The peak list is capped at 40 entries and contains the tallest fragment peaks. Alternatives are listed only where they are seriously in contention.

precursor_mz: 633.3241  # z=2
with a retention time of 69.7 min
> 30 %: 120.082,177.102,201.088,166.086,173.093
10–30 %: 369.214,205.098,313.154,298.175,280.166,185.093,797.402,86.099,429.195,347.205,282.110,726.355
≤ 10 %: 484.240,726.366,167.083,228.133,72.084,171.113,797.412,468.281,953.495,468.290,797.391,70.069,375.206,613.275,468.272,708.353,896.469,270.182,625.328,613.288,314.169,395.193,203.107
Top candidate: AELDPSIAVGFF
Estimated probability: 0.99
Modified residues: none | Molecular formula: C60H88N12O18 | Mass error: -0.2 ppm | Neutral mass: 1264.634 Da
Fragment ions: 86.099 (imm. L/I), 120.082 (imm. F), 166.086 (y1), 167.083 (int(PS-H2O)), 171.113 (int(AV)), 173.093 (a2), 177.102 (int(GF-CO)), 185.093 (int(PS)), 201.088 (b2), 205.098 (int(GF)), 228.133 (int(AVG)), 280.166 (int(PSI-H2O)), 298.175 (int(PSI)), 313.154 (y2), 314.169 (b3), 369.214 (int(PSIA)), 429.195 (b4), 468.281 (int(PSIAV)), 613.288 (b6), 708.353 (b7-H2O), 726.366 (b7), 797.402 (b8), 896.469 (b9), 953.495 (b10)

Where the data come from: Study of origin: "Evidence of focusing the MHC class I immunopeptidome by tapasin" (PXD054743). The sample derives from Homo sapiens. The study asks whether the peptide-editing chaperone tapasin focuses the MHC class I peptide repertoire toward high-affinity ligands. MHC class I peptides were eluted from 721.220 cells engineered to express tapasin and one of three closely related allomorphs: HLA-B*44:02 (tapasin dependent), HLA-B*44:05 (tapasin independent) or HLA-B*44:05 W147A (tapasin dependent). The peptides of each line were fractionated into pools and analysed by mass spectrometry. Sample details: strain: LCL 721.220; material: B-lymphoblast cell line; genotype: HLA-B*44:02 with tapasin; extract: MHC class I immunoaffinity purified peptides, acid eluted; fraction: 1. Enzyme field: none; sample not digested. For these measurements the instrument was TripleTOF 5600.